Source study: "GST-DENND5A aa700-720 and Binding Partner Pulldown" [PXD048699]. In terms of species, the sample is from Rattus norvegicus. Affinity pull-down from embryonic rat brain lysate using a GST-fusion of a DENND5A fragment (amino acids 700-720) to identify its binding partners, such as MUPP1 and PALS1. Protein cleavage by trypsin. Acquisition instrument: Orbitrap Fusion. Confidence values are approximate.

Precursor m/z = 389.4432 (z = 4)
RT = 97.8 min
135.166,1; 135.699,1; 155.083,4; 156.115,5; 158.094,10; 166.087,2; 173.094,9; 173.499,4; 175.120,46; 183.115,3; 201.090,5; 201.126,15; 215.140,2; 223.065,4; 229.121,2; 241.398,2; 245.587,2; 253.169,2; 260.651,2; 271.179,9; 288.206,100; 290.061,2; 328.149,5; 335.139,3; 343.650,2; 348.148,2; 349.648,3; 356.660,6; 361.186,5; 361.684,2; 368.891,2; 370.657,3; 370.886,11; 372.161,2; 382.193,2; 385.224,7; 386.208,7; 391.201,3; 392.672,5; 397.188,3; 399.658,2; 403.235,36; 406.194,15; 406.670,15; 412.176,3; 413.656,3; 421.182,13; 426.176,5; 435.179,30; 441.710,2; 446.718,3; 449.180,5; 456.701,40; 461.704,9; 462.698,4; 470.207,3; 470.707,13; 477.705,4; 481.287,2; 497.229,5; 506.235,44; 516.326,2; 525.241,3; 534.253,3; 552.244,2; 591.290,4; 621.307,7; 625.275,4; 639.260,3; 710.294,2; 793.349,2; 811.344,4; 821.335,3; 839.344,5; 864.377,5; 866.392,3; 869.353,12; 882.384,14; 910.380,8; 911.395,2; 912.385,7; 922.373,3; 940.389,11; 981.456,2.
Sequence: AEISMLEGAVLDIR plus a calcium ion in place of two protons (+37.947 Da), site not determined (fairly high, 90%)
Protein: Glutathione S-transferase class-mu 26 kDa isozyme (P08515); Protein positions: 90-103; Species: Schistosoma japonicum; Precursor neutral mass: 1553.744 Da
Ion assignments: y1-NH3 at 158.094; a2 at 173.094; y1 at 175.120; b2 at 201.090; y2-NH3 at 271.179; y2 at 288.206; y3-H2O at 385.224; y3-NH3 at 386.208; y3 at 403.235; y8-H2O 2+ at 446.718; y4 at 516.326; y11 2+ at 621.307; b8 at 869.353; b9-H2O at 922.373; b9 at 940.389